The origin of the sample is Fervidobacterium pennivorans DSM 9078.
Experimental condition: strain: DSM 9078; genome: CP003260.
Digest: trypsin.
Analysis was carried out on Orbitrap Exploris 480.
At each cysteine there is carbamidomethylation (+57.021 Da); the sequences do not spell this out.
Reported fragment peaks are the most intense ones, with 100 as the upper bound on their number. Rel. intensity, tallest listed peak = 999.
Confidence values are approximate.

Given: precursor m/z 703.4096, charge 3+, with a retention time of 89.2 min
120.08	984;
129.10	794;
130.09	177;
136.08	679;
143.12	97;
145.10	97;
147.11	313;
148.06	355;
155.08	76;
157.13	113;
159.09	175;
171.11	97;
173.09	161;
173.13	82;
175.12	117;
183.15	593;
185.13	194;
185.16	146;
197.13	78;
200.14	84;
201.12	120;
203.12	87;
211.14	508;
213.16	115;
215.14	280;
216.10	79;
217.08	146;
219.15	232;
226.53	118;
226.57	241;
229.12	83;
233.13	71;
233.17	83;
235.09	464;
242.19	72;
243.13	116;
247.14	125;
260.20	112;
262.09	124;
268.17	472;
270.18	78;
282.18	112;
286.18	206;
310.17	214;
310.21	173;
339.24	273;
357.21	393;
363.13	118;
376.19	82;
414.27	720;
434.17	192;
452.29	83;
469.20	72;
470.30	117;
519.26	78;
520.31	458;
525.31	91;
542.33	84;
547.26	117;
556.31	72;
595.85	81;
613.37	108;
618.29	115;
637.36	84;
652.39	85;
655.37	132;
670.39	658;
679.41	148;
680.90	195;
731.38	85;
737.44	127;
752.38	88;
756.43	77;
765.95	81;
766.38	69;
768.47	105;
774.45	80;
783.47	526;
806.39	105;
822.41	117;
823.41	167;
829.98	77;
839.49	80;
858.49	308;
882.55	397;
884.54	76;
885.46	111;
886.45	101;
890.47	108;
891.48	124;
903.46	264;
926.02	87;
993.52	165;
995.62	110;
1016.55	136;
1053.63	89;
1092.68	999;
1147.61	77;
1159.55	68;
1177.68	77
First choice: ATIAIATNM[Oxidation]IPIVIGAQPGLK [0.99]
Calculated monoisotopic mass: 2107.2075 Da; Precursor mass error: -0.2 ppm; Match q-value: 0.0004; Protein match: Uncharacterized protein (Ferpe_1990, H9UEU5); Precursor neutral mass: 2107.207 Da
Explained peaks: y11 (1092.68), y1-H2O (129.10), y4 (414.27), y7 (670.39), y8 (783.47), b3-H2O (268.17), y9 (882.55), b4 (357.21), y1 (147.11), b9 (903.46), b3 (286.18), ATNM[Oxidation] internal (434.17), y1-NH3 (130.09), PIV internal (310.21), b2 (173.09), b10 (1016.55), TNM[Oxidation] internal (363.13), b5 (470.30), y2 (260.20), b9-H2O (885.46), y10 (995.62), y6 (613.37), a2 (145.10), y5-NH3 (525.31), y5 (542.33), b5-H2O (452.29), VIG internal (270.18), b8 (756.43), b2-H2O (155.08), y2-H2O (242.19)